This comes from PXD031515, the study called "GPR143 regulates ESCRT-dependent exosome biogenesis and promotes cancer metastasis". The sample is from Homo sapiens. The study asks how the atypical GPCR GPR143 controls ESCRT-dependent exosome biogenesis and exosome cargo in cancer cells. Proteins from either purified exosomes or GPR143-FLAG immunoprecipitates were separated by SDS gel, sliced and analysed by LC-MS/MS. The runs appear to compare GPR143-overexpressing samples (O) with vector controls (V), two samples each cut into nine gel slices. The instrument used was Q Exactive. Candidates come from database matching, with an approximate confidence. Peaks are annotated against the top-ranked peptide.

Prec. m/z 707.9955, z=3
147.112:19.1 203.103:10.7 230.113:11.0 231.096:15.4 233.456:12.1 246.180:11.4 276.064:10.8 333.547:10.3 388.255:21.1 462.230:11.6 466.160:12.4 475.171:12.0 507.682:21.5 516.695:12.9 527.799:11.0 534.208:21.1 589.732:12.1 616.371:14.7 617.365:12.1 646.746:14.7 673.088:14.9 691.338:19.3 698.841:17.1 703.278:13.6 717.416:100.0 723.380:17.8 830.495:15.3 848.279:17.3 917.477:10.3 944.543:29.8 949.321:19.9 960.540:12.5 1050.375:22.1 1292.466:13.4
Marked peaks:
* 147.112 = y1
* 203.103 = internal TT
* 230.113 = internal TQ
* 231.096 = internal TE
* 246.180 = y2
* 276.064 = b2
* 388.255 = y4
* 466.160 = b8-H2O(2+)
* 475.171 = b8(2+)
* 516.695 = b9-H2O(2+)
* 527.799 = y10-H2O(2+)
* 589.732 = b10(2+)
* 616.371 = y6
* 617.365 = y6+i
* 646.746 = b11(2+)
* 703.278 = b12(2+)
* 717.416 = y7
* 830.495 = y8
* 848.279 = b7
* 944.543 = y9
* 949.321 = b8
* 1050.375 = b9
* 1292.466 = b11
Likeliest peptide: C[+57.0215]DGERDDTTQNITEVAAVK, probability 99%
PTMs: carbamidomethylation on C1
Monoisotopic mass: 2120.9644 Da
Protein: Little elongation complex subunit 1 (ICE1, Q9Y2F5)
Protein positions: 904-922
Order not fixed by the main ion series: C1-D2, G3-D7, E14-V15